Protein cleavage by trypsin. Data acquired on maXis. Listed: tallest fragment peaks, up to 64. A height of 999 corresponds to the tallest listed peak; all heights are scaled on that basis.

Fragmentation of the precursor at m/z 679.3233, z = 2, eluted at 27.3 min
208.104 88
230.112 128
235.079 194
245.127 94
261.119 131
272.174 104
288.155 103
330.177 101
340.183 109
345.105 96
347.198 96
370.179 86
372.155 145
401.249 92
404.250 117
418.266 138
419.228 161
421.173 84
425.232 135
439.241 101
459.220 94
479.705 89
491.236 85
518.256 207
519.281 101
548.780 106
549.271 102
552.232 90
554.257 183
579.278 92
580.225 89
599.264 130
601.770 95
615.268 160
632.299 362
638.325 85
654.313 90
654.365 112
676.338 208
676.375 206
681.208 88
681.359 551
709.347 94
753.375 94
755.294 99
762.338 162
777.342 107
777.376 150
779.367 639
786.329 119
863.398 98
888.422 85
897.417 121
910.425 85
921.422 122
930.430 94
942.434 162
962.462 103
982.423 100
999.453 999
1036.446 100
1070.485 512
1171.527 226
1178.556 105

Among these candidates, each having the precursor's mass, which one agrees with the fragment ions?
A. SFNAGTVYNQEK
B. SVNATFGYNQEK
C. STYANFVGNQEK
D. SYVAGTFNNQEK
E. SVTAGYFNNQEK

It's E: SVTAGYFNNQEK. Ion types: b and y; matched: 1 for A, 2 for B, 1 for C, 4 for D and 9 for E.

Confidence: secure, 99%
Fragment matches: 230.112 int(TAG), 288.155 b3, 518.256 y4, 579.278 b6, 615.268 y5-NH3, 632.299 y5, 762.338 y6-NH3, 779.367 y6, 942.434 y7, 982.423 y8-NH3, 999.453 y8, 1070.485 y9, 1171.527 y10